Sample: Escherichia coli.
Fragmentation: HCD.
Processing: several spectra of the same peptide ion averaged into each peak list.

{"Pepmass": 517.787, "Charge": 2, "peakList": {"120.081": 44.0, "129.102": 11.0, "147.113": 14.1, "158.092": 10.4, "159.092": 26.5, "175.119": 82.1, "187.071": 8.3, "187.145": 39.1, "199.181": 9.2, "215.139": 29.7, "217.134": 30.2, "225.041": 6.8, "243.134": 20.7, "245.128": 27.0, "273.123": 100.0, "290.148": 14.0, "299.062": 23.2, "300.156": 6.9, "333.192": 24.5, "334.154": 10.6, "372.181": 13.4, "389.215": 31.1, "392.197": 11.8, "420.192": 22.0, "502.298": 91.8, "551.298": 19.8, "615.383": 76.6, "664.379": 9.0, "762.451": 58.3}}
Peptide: (+27.99)-FPFLLVDR 99%
Modifications: formylation on the N-terminus | Theoretical neutral mass: 1033.5597 Da | Share of listed intensity explained: 65% | Bond coverage: 6 of 7 | Organism: Escherichia coli
Matched peaks:
175.119: y1
290.148: y2
389.215: y3
502.298: y4
615.383: y5
762.451: y6
273.123: b2
420.192: b3
158.092: y1-NH3
245.128: a2
392.197: a3
120.081: imm(F)